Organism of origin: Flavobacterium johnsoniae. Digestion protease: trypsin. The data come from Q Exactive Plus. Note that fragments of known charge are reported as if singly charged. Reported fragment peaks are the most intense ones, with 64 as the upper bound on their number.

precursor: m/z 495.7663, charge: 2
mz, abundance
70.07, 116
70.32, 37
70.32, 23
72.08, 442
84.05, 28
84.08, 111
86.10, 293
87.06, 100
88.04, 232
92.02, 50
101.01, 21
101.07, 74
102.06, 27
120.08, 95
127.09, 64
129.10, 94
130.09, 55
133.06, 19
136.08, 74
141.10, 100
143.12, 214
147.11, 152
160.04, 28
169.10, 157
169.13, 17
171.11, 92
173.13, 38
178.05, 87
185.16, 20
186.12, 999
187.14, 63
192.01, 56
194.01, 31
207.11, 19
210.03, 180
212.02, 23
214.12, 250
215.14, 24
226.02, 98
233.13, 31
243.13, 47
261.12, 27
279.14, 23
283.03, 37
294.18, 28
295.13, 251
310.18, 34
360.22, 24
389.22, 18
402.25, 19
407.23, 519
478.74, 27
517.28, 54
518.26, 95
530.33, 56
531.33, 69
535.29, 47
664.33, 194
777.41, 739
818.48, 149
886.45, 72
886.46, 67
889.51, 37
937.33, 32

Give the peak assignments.
imm. P (70.07); imm. V (72.08); imm. E-H2O (84.05); imm. K-NH3 (84.08); imm. L/I (86.10); a1 (87.06); imm. Q (101.07); imm. E (102.06); y1-H2O (129.10); y1-NH3 (130.09); imm. Y (136.08); y1 (147.11); a2 (186.12); b2 (214.12); internal LE-CO (215.14); internal PY-CO (233.13); internal LE (243.13); internal PY (261.12); y2 (310.18); y3-H2O (389.22); y3 (407.23); y4-H2O (517.28); y4-NH3 (518.26); y4 (535.29); y5 (664.33); y6 (777.41)

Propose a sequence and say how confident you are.
NVLEQPYK
Confidence: almost certain

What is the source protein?
Peptidase M61 (BKM63_12700, A0A1J7CIJ7), residues 396 to 403; it is shared, with other genes numbering 1.

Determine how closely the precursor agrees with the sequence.
That is an error of -0.2 ppm, since the calculated m/z is 495.7664.

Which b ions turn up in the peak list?
b2.

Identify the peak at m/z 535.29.
The peak at m/z 535.29 comes from y4, that is, the last 4 residues (QPYK), charge 1+.